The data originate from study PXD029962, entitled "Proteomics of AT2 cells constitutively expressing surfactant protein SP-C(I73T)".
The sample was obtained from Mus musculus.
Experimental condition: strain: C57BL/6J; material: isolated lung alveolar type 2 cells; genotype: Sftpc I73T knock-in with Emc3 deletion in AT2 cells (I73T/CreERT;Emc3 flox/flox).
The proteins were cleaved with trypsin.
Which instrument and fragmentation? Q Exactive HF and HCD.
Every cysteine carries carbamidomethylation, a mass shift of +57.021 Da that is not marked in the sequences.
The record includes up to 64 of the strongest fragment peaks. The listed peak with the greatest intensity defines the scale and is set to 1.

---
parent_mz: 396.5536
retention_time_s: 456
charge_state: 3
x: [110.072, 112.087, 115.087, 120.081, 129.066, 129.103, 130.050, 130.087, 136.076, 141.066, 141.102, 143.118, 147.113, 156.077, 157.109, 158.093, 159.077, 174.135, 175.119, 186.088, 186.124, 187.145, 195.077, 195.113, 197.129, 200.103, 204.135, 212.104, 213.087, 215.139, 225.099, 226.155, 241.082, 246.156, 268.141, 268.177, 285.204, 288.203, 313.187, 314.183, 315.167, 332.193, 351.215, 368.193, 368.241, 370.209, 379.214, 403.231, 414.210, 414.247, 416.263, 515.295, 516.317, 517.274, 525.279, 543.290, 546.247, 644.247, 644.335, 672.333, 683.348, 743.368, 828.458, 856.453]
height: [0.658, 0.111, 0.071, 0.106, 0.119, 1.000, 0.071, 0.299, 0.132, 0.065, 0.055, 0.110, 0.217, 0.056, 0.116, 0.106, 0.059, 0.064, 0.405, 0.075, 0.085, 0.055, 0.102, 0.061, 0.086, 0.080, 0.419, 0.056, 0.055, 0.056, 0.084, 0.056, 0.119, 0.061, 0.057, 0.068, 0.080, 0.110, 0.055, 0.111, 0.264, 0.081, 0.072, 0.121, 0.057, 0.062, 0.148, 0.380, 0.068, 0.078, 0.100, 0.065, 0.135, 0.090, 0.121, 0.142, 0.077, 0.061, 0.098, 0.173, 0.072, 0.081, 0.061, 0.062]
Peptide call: RKEEELAQGK
Estimated confidence: 99%
PTMs: none | Elemental formula: C49H86N16O18 | Precursor mass error: +7.0 ppm | Matched intensity: 50% | Bond coverage: 8 of 9 | Organism: Mus musculus | Measured neutral mass: 1186.639 Da | Order not fixed by the main ion series: R1-K2
Assignments:
* 147.11 = y_1+
* 204.14 = y_2+
* 332.19 = y_3+
* 403.23 = y_4+
* 516.32 = y_5+
* 285.20 = b_2+
* 414.25 = b_3+
* 543.29 = b_4+
* 672.33 = b_5+
* 856.45 = b_7+
* 129.10 = y_1-H2O+
* 130.09 = y_1-NH3+
* 186.12 = y_2-H2O+
* 314.18 = y_3-H2O+
* 315.17 = y_3-NH3+
* 268.18 = b_2-NH3+
* 525.28 = b_4-H2O+
* 515.30 = a_4+
* 644.34 = a_5+
* 828.46 = a_7+
* 313.19 = internal LAQ
* 370.21 = internal LAQG
* 112.09 = imm. R-NH3